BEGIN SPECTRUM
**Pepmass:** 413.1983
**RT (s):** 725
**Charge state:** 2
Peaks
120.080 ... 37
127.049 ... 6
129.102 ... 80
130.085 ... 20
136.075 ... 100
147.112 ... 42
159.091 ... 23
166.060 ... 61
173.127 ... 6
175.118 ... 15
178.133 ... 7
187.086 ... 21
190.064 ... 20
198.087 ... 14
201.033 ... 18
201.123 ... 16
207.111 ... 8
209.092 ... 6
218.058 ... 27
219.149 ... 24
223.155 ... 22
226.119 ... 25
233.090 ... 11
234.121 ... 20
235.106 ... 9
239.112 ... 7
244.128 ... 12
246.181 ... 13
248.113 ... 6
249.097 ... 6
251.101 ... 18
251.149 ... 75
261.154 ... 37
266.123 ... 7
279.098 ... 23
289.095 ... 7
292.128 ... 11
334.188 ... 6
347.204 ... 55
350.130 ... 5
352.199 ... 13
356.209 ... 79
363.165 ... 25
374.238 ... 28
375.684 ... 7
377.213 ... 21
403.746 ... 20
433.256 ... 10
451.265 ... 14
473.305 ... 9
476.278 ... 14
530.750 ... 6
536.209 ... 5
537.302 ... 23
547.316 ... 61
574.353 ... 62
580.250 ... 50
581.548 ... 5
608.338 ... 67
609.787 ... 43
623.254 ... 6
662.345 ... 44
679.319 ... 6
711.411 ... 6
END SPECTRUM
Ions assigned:
147.112 y1 +K
246.181 y2 +V
374.238 y3 +Q
537.302 y4 +Y
608.338 y5 +A
218.058 b2 +GC(cam)
289.095 b3 +A
129.102 y1-H2O
130.085 y1-NH3
190.064 a2
363.165 int(AYQ)
136.075 immonium Y
Best candidate: GC(cam)AYQVK
Confidence: 98%
Chemical formula: C35H56N10O11S; Matched intensity: 29%; Backbone bonds with an ion: 5 of 6; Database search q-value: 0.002; Measured neutral mass: 824.382 Da; Stretches of unproven order: G1-C2

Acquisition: The sample material stems from Caenorhabditis elegans. The sample: material: embryos; treatment: heat stress (26 °C); extract: GFP-Trap immunoprecipitation. The proteins underwent trypsin digestion. Acquired on Orbitrap Exploris 480 with HCD.